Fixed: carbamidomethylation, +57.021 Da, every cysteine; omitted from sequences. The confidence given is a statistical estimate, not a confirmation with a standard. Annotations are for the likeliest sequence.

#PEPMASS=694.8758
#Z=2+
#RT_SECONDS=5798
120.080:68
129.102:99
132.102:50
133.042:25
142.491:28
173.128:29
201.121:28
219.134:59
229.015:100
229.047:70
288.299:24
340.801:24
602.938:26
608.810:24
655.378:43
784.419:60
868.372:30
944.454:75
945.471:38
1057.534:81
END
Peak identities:
| m/z | ion |
|---|---|
| 132.102 | y1 |
| 219.134 | y2 |
| 655.378 | b6 |
| 784.419 | b7 |
| 944.454 | b8 |
| 1057.534 | b9 |
| 201.121 | y2-H2O |
| 133.042 | imm. C(cam) |
ID: KINEAVECLLSL
P(correct): 99%
Modified residues: only the fixed ones; Formula: C60H105N15O20S; Calculated monoisotopic mass: 1387.7381 Da; Precursor error: -0.8 ppm; Explained intensity: 43%; Cleavages seen: 6 of 11; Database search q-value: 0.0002; Organism: Homo sapiens; Precursor neutral mass: 1387.737 Da

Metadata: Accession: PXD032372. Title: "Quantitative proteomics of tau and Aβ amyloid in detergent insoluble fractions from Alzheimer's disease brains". Species of origin: Homo sapiens. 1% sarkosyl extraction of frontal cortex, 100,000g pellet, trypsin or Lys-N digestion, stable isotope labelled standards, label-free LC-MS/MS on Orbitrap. Conditions of this sample: material: frontal cortex; clinical group: Alzheimer's disease. The digesting enzyme was Lys-N. How were the spectra acquired? On Orbitrap Eclipse, using HCD.